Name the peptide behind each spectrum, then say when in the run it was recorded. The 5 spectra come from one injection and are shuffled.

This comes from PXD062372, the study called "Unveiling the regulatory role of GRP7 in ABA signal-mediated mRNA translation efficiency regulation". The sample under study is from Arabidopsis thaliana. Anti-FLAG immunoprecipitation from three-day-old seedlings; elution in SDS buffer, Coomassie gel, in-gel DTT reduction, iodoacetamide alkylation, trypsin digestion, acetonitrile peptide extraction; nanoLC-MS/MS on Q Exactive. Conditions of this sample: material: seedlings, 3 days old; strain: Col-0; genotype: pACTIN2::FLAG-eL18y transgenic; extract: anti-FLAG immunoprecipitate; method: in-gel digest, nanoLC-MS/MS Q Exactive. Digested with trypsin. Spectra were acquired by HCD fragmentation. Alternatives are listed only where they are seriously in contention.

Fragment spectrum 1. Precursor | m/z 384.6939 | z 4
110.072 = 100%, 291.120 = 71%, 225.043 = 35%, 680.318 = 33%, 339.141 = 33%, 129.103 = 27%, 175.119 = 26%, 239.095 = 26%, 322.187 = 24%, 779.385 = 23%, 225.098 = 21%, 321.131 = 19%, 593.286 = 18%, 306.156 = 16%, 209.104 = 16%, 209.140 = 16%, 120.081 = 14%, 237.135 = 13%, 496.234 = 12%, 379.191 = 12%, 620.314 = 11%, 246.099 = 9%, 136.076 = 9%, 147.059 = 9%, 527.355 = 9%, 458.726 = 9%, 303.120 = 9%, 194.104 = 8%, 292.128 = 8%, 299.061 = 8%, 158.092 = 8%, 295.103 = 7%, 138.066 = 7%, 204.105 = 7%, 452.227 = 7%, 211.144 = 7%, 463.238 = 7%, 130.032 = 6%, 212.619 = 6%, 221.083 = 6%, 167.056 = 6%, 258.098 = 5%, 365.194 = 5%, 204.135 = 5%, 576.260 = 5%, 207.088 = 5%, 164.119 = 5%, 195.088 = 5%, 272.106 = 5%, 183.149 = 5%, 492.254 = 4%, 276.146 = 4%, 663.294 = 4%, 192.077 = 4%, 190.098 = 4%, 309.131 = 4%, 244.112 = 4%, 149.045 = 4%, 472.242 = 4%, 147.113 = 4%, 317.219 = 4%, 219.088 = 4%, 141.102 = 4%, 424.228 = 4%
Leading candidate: HSNIPAHVSPC[Propionamide]FR
Probability correct: 90%
Ion assignments:
110.072 = 100% "immonium H", 291.120 = 71% "none", 225.043 = 35% "none", 680.318 = 33% "y5", 339.141 = 33% "b3", 129.103 = 27% "none", 175.119 = 26% "y1", 239.095 = 26% "none", 322.187 = 24% "y2", 779.385 = 23% "y6", 225.098 = 21% "b2", 321.131 = 19% "b3-H2O", 593.286 = 18% "y4", 306.156 = 16% "y7^3+", 209.104 = 16% "internal AH", 209.140 = 16% "internal HV-CO", 120.081 = 14% "immonium F", 237.135 = 13% "internal HV", 496.234 = 12% "y3", 379.191 = 12% "b7^2+", 620.314 = 11% "b6", 246.099 = 9% "none", 136.076 = 9% "none", 147.059 = 9% "none", 527.355 = 9% "none", 458.726 = 9% "y7^2+", 303.120 = 9% "none", 194.104 = 8% "none", 292.128 = 8% "none", 299.061 = 8% "none", 158.092 = 8% "y1-NH3", 295.103 = 7% "none", 138.066 = 7% "none", 204.105 = 7% "none", 452.227 = 7% "b4", 211.144 = 7% "internal IP", 463.238 = 7% "b9-H2O^2+", 130.032 = 6% "none", 212.619 = 6% "none", 221.083 = 6% "none", 167.056 = 6% "none", 258.098 = 5% "none", 365.194 = 5% "none", 204.135 = 5% "none", 576.260 = 5% "y4-NH3", 207.088 = 5% "b2-H2O", 164.119 = 5% "none", 195.088 = 5% "none", 272.106 = 5% "internal PC[Propionamide]", 183.149 = 5% "internal IP-CO", 492.254 = 4% "internal PAHVS", 276.146 = 4% "none", 663.294 = 4% "y5-NH3", 192.077 = 4% "none", 190.098 = 4% "none", 309.131 = 4% "none", 244.112 = 4% "internal PC[Propionamide]-CO", 149.045 = 4% "none", 472.242 = 4% "b9^2+", 147.113 = 4% "none", 317.219 = 4% "none", 219.088 = 4% "none", 141.102 = 4% "none", 424.228 = 4% "a4"
Retention time: 19.9 min

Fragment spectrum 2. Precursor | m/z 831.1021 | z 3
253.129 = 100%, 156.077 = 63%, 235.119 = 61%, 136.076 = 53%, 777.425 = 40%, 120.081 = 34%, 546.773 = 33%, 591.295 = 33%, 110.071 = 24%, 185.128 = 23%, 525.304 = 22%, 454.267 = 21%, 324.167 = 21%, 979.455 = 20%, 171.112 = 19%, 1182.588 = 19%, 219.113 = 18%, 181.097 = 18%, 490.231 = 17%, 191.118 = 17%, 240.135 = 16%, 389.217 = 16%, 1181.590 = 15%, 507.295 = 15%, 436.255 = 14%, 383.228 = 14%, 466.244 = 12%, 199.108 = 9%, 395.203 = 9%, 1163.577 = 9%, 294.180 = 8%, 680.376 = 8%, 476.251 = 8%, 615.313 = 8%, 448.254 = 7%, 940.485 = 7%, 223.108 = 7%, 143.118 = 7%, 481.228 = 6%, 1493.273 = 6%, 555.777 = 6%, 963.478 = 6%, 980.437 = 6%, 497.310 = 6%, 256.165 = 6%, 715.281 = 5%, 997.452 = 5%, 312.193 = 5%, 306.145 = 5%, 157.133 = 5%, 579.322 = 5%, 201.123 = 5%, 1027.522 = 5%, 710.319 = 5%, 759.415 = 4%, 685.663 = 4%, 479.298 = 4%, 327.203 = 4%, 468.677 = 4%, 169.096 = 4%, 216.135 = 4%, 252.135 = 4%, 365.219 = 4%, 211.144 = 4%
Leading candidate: FASGISM[Oxidation]VTSLALAVSYPTLAAAPH
Probability correct: 99%
Ion assignments:
253.129 = 100% "y2", 156.077 = 63% "y1", 235.119 = 61% "y2-H2O", 136.076 = 53% "immonium Y", 777.425 = 40% "y8", 120.081 = 34% "immonium F", 546.773 = 33% "none", 591.295 = 33% "none", 110.071 = 24% "immonium H", 185.128 = 23% "internal LA", 525.304 = 22% "internal PTLAAA", 454.267 = 21% "internal PTLAA", 324.167 = 21% "y3", 979.455 = 20% "b10-H2O", 171.112 = 19% "internal GI", 1182.588 = 19% "b12 isotope", 219.113 = 18% "b2", 181.097 = 18% "internal PT-H2O", 490.231 = 17% "none", 191.118 = 17% "a2", 240.135 = 16% "internal AAP", 389.217 = 16% "y8^2+", 1181.590 = 15% "b12", 507.295 = 15% "none", 436.255 = 14% "none", 383.228 = 14% "internal PTLA", 466.244 = 12% "y5", 199.108 = 9% "internal PT", 395.203 = 9% "y4", 1163.577 = 9% "b12-H2O", 294.180 = 8% "internal PTL-H2O", 680.376 = 8% "y7", 476.251 = 8% "b5", 615.313 = 8% "none", 448.254 = 7% "a5", 940.485 = 7% "y9", 223.108 = 7% "none", 143.118 = 7% "internal GI-CO", 481.228 = 6% "none", 1493.273 = 6% "none", 555.777 = 6% "none", 963.478 = 6% "none", 980.437 = 6% "none", 497.310 = 6% "none", 256.165 = 6% "internal ALA", 715.281 = 5% "none", 997.452 = 5% "none", 312.193 = 5% "internal PTL", 306.145 = 5% "b3", 157.133 = 5% "internal LA-CO", 579.322 = 5% "y6", 201.123 = 5% "internal IS", 1027.522 = 5% "y10", 710.319 = 5% "b7", 759.415 = 4% "y8-H2O", 685.663 = 4% "none", 479.298 = 4% "none", 327.203 = 4% "internal LAAA", 468.677 = 4% "none", 169.096 = 4% "internal AP", 216.135 = 4% "none", 252.135 = 4% "none", 365.219 = 4% "none", 211.144 = 4% "none"
Retention time: 71.7 min

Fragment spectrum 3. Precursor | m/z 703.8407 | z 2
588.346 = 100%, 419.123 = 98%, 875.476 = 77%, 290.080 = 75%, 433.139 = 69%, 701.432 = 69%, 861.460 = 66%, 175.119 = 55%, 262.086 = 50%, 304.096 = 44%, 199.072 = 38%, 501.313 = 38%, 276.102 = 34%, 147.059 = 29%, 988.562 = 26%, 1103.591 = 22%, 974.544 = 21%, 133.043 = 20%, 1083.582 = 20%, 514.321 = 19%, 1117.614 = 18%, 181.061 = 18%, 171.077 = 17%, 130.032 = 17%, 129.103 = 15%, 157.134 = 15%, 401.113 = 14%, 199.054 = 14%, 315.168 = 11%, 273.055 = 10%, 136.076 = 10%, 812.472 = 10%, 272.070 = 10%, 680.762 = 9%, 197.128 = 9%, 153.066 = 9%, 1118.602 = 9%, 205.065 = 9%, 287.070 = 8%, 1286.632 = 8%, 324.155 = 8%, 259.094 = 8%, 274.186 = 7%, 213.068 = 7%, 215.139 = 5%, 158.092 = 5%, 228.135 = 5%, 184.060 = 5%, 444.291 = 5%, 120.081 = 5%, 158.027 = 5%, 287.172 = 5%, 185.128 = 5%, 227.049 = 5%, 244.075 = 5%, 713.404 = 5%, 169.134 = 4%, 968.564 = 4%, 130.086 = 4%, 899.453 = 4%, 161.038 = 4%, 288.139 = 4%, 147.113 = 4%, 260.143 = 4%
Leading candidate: C[Carbamidomethyl]EEIC[Propionamide]LSGGLVR
Probability correct: 90%
Ion assignments:
588.346 = 100% "y6", 419.123 = 98% "b3", 875.476 = 77% "y8", 290.080 = 75% "b2", 433.139 = 69% "none", 701.432 = 69% "y7", 861.460 = 66% "none", 175.119 = 55% "y1", 262.086 = 50% "a2", 304.096 = 44% "none", 199.072 = 38% "none", 501.313 = 38% "y5", 276.102 = 34% "none", 147.059 = 29% "none", 988.562 = 26% "y9", 1103.591 = 22% "none", 974.544 = 21% "none", 133.043 = 20% "a1", 1083.582 = 20% "none", 514.321 = 19% "none", 1117.614 = 18% "none", 181.061 = 18% "none", 171.077 = 17% "none", 130.032 = 17% "none", 129.103 = 15% "none", 157.134 = 15% "none", 401.113 = 14% "b3-H2O", 199.054 = 14% "none", 315.168 = 11% "internal LSGG", 273.055 = 10% "none", 136.076 = 10% "none", 812.472 = 10% "none", 272.070 = 10% "b2-H2O", 680.762 = 9% "none", 197.128 = 9% "none", 153.066 = 9% "none", 1118.602 = 9% "none", 205.065 = 9% "none", 287.070 = 8% "none", 1286.632 = 8% "none", 324.155 = 8% "none", 259.094 = 8% "internal EE", 274.186 = 7% "y2", 213.068 = 7% "none", 215.139 = 5% "none", 158.092 = 5% "y1-NH3", 228.135 = 5% "internal GGL", 184.060 = 5% "none", 444.291 = 5% "y4", 120.081 = 5% "none", 158.027 = 5% "none", 287.172 = 5% "none", 185.128 = 5% "none", 227.049 = 5% "none", 244.075 = 5% "none", 713.404 = 5% "none", 169.134 = 4% "none", 968.564 = 4% "none", 130.086 = 4% "none", 899.453 = 4% "none", 161.038 = 4% "none", 288.139 = 4% "internal IC[Propionamide]", 147.113 = 4% "none", 260.143 = 4% "internal IC[Propionamide]-CO"
Retention time: 41.6 min

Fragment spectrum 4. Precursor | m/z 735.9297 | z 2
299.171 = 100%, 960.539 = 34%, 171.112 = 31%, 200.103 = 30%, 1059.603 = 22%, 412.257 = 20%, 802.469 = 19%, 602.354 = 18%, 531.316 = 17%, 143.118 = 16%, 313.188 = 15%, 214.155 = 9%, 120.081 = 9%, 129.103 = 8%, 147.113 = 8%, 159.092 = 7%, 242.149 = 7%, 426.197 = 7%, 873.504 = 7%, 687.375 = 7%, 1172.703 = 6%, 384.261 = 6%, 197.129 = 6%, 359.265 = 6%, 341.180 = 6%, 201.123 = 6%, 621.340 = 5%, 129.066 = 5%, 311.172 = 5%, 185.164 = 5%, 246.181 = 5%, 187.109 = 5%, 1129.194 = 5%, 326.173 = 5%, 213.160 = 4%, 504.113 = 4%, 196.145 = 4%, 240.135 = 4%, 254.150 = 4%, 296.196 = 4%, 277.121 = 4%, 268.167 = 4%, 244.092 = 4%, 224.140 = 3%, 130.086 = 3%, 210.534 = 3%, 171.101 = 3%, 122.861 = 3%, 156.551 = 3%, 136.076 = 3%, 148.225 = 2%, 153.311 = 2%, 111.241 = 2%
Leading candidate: VAQIVSASIAGDIVK
Probability correct: 99%
Ion assignments:
299.171 = 100% "b3", 960.539 = 34% "y10", 171.112 = 31% "b2", 200.103 = 30% "internal AQ", 1059.603 = 22% "y11", 412.257 = 20% "b4", 802.469 = 19% "y8", 602.354 = 18% "y6", 531.316 = 17% "y5", 143.118 = 16% "a2", 313.188 = 15% "internal AQI", 214.155 = 9% "internal QI-CO", 120.081 = 9% "none", 129.103 = 8% "y1-H2O", 147.113 = 8% "y1", 159.092 = 7% "none", 242.149 = 7% "internal QI", 426.197 = 7% "none", 873.504 = 7% "y9", 687.375 = 7% "none", 1172.703 = 6% "y12", 384.261 = 6% "a4", 197.129 = 6% "none", 359.265 = 6% "y3", 341.180 = 6% "none", 201.123 = 6% "internal SI", 621.340 = 5% "none", 129.066 = 5% "internal AG", 311.172 = 5% "none", 185.164 = 5% "internal IV-CO", 246.181 = 5% "y2", 187.109 = 5% "internal VS", 1129.194 = 5% "none", 326.173 = 5% "none", 213.160 = 4% "internal IV", 504.113 = 4% "none", 196.145 = 4% "none", 240.135 = 4% "none", 254.150 = 4% "none", 296.196 = 4% "none", 277.121 = 4% "none", 268.167 = 4% "none", 244.092 = 4% "internal AGD", 224.140 = 3% "none", 130.086 = 3% "y1-NH3", 210.534 = 3% "none", 171.101 = 3% "none", 122.861 = 3% "none", 156.551 = 3% "none", 136.076 = 3% "none", 148.225 = 2% "none", 153.311 = 2% "none", 111.241 = 2% "none"
Retention time: 72.0 min

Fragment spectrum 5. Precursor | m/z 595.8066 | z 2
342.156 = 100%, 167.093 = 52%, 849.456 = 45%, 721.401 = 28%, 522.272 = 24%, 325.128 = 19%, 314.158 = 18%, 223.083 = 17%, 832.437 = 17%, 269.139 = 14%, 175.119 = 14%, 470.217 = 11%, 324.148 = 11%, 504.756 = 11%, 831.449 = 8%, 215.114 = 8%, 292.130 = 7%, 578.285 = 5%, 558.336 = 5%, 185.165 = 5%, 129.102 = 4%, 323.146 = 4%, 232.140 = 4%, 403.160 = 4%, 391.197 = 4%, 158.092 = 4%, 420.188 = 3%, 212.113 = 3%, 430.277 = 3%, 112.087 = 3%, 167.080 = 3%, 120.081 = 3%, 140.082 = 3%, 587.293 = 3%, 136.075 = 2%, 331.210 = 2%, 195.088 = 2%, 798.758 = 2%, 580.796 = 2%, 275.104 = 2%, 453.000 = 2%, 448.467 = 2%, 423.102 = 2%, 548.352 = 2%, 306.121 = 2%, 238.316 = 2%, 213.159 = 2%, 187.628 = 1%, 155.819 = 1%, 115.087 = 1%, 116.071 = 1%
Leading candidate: FH[Carbamidomethyl]QYQVVGR
Probability correct: 90%
Ion assignments:
342.156 = 100% "b2", 167.093 = 52% "none", 849.456 = 45% "y7", 721.401 = 28% "y6", 522.272 = 24% "y8^2+", 325.128 = 19% "none", 314.158 = 18% "a2", 223.083 = 17% "none", 832.437 = 17% "y7-NH3", 269.139 = 14% "none", 175.119 = 14% "y1", 470.217 = 11% "b3", 324.148 = 11% "b2-H2O", 504.756 = 11% "none", 831.449 = 8% "none", 215.114 = 8% "y2-NH3", 292.130 = 7% "internal QY", 578.285 = 5% "none", 558.336 = 5% "y5", 185.165 = 5% "none", 129.102 = 4% "none", 323.146 = 4% "internal H[Carbamidomethyl]Q", 232.140 = 4% "y2", 403.160 = 4% "none", 391.197 = 4% "internal YQV", 158.092 = 4% "y1-NH3", 420.188 = 3% "internal QYQ", 212.113 = 3% "none", 430.277 = 3% "y4", 112.087 = 3% "immonium R-NH3", 167.080 = 3% "none", 120.081 = 3% "immonium F", 140.082 = 3% "none", 587.293 = 3% "p-NH3^2+", 136.075 = 2% "immonium Y", 331.210 = 2% "y3", 195.088 = 2% "none", 798.758 = 2% "none", 580.796 = 2% "none", 275.104 = 2% "none", 453.000 = 2% "none", 448.467 = 2% "none", 423.102 = 2% "none", 548.352 = 2% "none", 306.121 = 2% "none", 238.316 = 2% "none", 213.159 = 2% "none", 187.628 = 1% "none", 155.819 = 1% "none", 115.087 = 1% "none", 116.071 = 1% "none"
Retention time: 15.8 min